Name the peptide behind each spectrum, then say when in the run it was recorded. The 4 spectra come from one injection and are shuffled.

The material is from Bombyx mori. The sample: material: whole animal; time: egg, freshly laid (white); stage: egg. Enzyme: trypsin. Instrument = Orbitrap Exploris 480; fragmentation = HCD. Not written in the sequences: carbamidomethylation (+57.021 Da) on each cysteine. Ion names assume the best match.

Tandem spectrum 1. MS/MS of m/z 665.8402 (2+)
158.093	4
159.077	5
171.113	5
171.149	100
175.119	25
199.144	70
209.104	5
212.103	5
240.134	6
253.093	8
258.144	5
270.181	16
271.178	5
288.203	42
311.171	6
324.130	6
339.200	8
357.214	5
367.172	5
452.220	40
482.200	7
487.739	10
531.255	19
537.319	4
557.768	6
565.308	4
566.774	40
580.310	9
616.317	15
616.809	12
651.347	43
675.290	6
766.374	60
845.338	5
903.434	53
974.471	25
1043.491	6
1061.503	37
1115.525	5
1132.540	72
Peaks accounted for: 158.093 (y1-17), 159.077 (int(AS)), 171.113 (int(VA)), 171.149 (a2), 175.119 (y1), 199.144 (b2), 209.104 (int(AH)), 240.134 (int(VAS-18)), 253.093 (int(HD)), 258.144 (int(VAS)), 270.181 (b3), 271.178 (y2-17), 288.203 (y2), 324.130 (int(AHD)), 339.200 (b4-18), 357.214 (b4), 367.172 (int(ASAH)), 452.220 (y7^2), 487.739 (y8^2), 531.255 (y9^2), 537.319 (a6), 557.768 (y10-18^2), 565.308 (b6), 566.774 (y10^2), 580.310 (y4), 651.347 (y5), 766.374 (y6), 903.434 (y7), 974.471 (y8), 1061.503 (y9), 1132.540 (y10)
Top candidate: VVASAHDAYELR 99%
Recorded at 46.2 min

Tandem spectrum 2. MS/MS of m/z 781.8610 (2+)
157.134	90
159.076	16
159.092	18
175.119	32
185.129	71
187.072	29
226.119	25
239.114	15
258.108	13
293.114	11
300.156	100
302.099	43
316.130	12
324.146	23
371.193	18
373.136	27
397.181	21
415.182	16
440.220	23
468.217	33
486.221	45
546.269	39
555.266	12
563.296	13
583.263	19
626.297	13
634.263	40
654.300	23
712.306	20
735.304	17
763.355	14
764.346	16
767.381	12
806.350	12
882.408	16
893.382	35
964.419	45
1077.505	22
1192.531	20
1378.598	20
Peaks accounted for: 157.134 (a2), 159.076 (int(AS)), 159.092 (imm W), 185.129 (b2), 187.072 (int(AD)), 239.114 (int(TH)), 258.108 (int(ADA)), 293.114 (y2-18), 300.156 (b3), 302.099 (int(DAD)), 316.130 (int(WE)), 324.146 (int(HW)), 371.193 (b4), 373.136 (int(ADAD)), 397.181 (int(SATH)), 415.182 (int(DADL)), 486.221 (b5), 634.263 (y4), 806.350 (y6), 893.382 (y7), 964.419 (y8), 1077.505 (y9), 1192.531 (y10), 1378.598 (y12)
Top candidate: LADADLASATHWEY 99%
Recorded at 91.1 min

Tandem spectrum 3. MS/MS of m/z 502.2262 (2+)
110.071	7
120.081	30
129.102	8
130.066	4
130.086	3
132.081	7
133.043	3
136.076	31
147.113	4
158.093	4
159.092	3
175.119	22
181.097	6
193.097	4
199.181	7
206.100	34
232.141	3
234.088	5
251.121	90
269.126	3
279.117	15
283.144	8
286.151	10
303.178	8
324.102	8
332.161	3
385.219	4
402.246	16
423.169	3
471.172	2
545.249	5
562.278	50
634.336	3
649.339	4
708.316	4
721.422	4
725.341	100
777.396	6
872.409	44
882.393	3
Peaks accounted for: 120.081 (imm F), 133.043 (imm C(cam)), 136.076 (imm Y), 158.093 (y1-17), 175.119 (y1), 251.121 (a2), 279.117 (b2), 286.151 (y2-17), 303.178 (y2), 324.102 (int(YC)), 385.219 (y3-17), 402.246 (y3), 423.169 (int(YCV)), 471.172 (int(FYC)), 545.249 (y4-17), 562.278 (y4), 708.316 (y5-17), 725.341 (y5), 872.409 (y6)
Top candidate: MFYCVQR 99%
Recorded at 56.9 min

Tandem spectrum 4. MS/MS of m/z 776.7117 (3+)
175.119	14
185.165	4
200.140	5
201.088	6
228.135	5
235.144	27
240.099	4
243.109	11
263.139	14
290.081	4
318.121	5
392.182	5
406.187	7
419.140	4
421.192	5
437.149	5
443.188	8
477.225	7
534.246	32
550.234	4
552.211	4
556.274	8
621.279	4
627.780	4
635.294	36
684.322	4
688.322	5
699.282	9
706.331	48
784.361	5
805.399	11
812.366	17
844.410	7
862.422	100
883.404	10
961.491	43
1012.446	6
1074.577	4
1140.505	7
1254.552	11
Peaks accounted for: 175.119 (y1), 200.140 (int(NL-28)), 201.088 (int(AE)), 228.135 (int(NL)), 235.144 (a2), 243.109 (int(QN)), 263.139 (b2), 290.081 (int(EC)), 318.121 (y2-17), 392.182 (b3), 406.187 (y3), 419.140 (int(ECF-18)), 421.192 (int(CFI)), 437.149 (int(ECF)), 443.188 (int(AEQN)), 477.225 (y4), 534.246 (y5), 550.234 (int(ECFI)), 552.211 (b4), 635.294 (y6), 688.322 (y7-18), 699.282 (b5), 706.331 (y7), 805.399 (y8), 812.366 (b6), 844.410 (y9-18), 862.422 (y9), 883.404 (b7), 961.491 (y10), 1012.446 (b8), 1074.577 (y11), 1140.505 (b9), 1254.552 (b10)
Top candidate: YVECFIAEQNLVGVATGAACR 99%
Recorded at 104.1 min